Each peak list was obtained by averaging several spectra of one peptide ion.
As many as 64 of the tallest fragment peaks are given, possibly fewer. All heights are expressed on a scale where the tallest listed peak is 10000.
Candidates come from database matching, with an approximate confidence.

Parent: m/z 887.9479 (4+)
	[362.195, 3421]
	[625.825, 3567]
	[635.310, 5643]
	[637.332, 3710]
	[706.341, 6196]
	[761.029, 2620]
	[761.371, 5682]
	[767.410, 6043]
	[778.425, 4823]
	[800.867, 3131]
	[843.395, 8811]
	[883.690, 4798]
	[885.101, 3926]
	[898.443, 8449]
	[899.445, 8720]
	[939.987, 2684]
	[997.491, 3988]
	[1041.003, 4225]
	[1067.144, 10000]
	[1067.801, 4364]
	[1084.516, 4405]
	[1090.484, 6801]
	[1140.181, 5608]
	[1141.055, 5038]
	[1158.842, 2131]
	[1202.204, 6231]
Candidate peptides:
- ANRPQTVMPSSVLSSDSMHIGLLAAAAHAASTNSR, probability 90%
Formula: C147H246N48O50S2
Cleavages seen: 10 of 34
Fragment assignments: 635.310 (y6), 706.341 (y7), 843.395 (y8), 939.987 (y19++), 997.491 (y20++), 1041.003 (y21++), 1084.516 (y22++), 1141.055 (y23++), 761.029 (y23+++), 767.410 (b7), 898.443 (b8), 625.825 (b12-H2O++), 883.690 (precursor-NH3++++), 761.371 (y23+++ isotope), 899.445 (b8 isotope)

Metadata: The specimen is from Zea mays. The peptide ions were fragmented by CID.